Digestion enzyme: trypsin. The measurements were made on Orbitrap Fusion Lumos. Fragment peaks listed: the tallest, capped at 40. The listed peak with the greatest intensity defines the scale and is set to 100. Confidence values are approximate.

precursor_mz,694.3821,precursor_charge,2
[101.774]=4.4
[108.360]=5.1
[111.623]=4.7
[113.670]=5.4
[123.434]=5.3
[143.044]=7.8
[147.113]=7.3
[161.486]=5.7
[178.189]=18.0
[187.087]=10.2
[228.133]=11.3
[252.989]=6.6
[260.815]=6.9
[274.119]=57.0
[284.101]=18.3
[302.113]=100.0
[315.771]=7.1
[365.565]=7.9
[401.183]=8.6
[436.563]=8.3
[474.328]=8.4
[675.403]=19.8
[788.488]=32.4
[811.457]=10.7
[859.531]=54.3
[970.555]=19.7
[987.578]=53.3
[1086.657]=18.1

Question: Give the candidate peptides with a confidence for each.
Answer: DWVQAINSTLLK (secure)

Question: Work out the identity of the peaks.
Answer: 147.113 -> y1+ | 228.133 -> internal VQ | 274.119 -> a2+ | 284.101 -> b2-H2O+ | 302.113 -> b2+ | 401.183 -> b3+ | 474.328 -> y4+ | 675.403 -> y6+ | 788.488 -> y7+ | 859.531 -> y8+ | 970.555 -> y9-NH3+ | 987.578 -> y9+ | 1086.657 -> y10+

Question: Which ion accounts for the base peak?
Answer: The peak at m/z 302.113 is b2+: the first 2 residues (DW), charge 1+.